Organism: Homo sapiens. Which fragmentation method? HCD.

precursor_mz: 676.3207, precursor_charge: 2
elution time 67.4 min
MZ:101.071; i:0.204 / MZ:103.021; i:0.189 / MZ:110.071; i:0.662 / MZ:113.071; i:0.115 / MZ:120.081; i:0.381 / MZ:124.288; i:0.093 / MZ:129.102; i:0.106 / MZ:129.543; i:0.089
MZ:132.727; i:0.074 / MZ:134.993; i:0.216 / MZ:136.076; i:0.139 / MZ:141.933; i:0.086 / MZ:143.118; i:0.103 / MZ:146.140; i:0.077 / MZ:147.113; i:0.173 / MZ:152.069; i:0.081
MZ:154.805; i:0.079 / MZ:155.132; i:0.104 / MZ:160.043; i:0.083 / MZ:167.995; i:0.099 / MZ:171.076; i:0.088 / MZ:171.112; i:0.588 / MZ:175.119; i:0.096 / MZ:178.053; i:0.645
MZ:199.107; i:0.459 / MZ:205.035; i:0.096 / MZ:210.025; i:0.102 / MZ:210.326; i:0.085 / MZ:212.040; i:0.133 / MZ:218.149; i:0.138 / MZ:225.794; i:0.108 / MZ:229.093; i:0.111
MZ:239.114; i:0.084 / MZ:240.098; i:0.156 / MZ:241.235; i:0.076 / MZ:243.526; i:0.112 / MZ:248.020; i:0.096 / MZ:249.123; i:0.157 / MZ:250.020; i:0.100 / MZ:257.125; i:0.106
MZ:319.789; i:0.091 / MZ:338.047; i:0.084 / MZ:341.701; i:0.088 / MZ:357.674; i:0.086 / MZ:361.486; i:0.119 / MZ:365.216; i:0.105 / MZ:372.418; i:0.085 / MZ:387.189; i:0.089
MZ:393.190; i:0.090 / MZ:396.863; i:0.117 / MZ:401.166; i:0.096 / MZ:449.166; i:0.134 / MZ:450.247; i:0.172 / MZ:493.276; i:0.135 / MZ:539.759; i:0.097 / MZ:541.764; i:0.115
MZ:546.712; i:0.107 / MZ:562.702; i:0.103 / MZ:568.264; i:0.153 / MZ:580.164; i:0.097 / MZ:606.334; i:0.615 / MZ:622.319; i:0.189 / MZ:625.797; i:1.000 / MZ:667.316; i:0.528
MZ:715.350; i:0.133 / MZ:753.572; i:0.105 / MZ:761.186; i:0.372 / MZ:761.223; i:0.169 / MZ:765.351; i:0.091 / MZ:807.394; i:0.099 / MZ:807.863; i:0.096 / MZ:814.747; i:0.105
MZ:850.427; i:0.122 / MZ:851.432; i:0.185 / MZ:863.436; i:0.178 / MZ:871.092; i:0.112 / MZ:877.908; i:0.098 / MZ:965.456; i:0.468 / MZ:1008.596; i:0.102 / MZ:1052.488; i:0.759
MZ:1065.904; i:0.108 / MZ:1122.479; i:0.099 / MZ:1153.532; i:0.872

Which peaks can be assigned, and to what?
147.113 → y1 +K
218.149 → y2 +A
365.216 → y3 +F
493.276 → y4 +Q
622.319 → y5 +E
850.427 → y7 +DL
965.456 → y8 +D
1052.488 → y9 +S
1153.532 → y10 +T
625.797 → y11++ +P
199.107 → b2 +TP
387.189 → b4 +TS
129.102 → y1-H2O
568.264 → y10-H2O++
171.112 → a2
667.316 → precursor-H2O++
401.166 → int. PTSD
101.071 → Q immonium
120.081 → F immonium

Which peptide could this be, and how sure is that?
TPTSDDLEQFAK, 0.99